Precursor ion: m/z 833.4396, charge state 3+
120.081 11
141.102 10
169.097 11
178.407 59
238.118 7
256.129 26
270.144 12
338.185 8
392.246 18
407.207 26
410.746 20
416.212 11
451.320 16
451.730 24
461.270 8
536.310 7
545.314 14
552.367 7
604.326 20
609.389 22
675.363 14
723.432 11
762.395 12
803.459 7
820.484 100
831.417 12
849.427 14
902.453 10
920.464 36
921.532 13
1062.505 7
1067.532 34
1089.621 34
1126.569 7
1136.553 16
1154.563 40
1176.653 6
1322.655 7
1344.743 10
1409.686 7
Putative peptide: (+304.21)-SPDASSAFSPASPATPNGTK(+304.21)
Certainty: confident
PTMs: a TMTpro tag on the N-terminus and a TMTpro tag on K20
Backbone bonds with an ion: 16 of 19
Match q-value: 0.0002
From protein: mRNA export factor GLE1 (GLE1, Q53GS7)
Species: Homo sapiens
Fragment ions: F immonium = 120.08, int(PA-CO) = 141.10, int(PA) = 169.10, int(SPA-H2O) = 238.12, int(SPA) = 256.13, int(PAT) = 270.14, b1+ = 392.25, y5++ = 410.75, y1+ = 451.32, y6++ = 461.27, y8-H2O++ = 536.31, y8++ = 545.31, y2+ = 552.37, b3+ = 604.33, y3+ = 609.39, b4+ = 675.36, y4+ = 723.43, b5+ = 762.40, y5-NH3+ = 803.46, y5+ = 820.48, b6-H2O+ = 831.42, b6+ = 849.43, b7-H2O+ = 902.45, b7+ = 920.46, y6+ = 921.53, b8+ = 1067.53, y8+ = 1089.62, a9+ = 1126.57, b9-H2O+ = 1136.55, b9+ = 1154.56, y9+ = 1176.65, b11+ = 1322.66, y11+ = 1344.74, b12+ = 1409.69

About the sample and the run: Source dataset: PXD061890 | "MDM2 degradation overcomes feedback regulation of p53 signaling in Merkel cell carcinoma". The sample was taken from Homo sapiens. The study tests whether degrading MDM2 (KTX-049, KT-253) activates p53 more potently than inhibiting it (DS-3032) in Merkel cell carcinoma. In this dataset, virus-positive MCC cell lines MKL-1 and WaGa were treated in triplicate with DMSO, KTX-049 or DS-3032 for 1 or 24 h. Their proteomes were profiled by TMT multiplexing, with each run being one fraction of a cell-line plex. Cleavage enzyme: trypsin. Data were collected with HCD fragmentation on Orbitrap Fusion Lumos.